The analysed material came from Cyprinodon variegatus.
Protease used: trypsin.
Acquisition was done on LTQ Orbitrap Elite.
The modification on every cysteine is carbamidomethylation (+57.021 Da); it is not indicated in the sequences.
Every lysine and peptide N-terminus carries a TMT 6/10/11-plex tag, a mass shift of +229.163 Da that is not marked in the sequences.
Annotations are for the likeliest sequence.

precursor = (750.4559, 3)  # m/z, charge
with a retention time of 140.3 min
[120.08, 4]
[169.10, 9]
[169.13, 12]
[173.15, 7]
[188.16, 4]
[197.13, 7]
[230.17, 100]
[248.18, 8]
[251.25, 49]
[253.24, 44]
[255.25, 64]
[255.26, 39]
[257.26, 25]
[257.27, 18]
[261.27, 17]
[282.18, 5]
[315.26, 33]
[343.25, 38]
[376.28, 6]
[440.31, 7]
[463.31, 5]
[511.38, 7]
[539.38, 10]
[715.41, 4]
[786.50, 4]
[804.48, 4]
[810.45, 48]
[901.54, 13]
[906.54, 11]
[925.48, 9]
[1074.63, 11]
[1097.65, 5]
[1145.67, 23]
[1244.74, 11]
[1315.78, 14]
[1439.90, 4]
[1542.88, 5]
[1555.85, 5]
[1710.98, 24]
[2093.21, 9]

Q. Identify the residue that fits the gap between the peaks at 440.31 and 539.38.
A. Peak-to-peak difference 99.07; matches valine (V), residue mass 99.07.

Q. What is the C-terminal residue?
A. Lysine, symbol K.

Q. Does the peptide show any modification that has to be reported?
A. No, nothing to report.

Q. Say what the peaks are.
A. 120.08 [Imm-F], 230.17 [tag ion], 282.18 [internal-PAI], 315.26 [a1], 343.25 [b1], 376.28 [y1], 440.31 [b2], 463.31 [y2], 511.38 [a3], 539.38 [b3], 715.41 [y8(2+)], 786.50 [internal-PAIFK], 810.45 [y5], 901.54 [internal-PAIFKD], 925.48 [y6], 1439.90 [b9], 1542.88 [y9], 1710.98 [y11]

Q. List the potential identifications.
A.
- LPVPAIFKDPSYSK: almost certain

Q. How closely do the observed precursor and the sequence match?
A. The calculated m/z equals 750.4553; accordingly, the error equals +0.8 ppm.

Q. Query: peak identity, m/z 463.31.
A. Peak at m/z 463.31, assigned y2: the last 2 residues (SK), charge 1+.

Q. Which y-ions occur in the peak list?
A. y1, y2, y5, y6, y8, y9 and y11.

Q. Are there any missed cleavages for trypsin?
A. Cleavage did not occur after K8; the total is 1.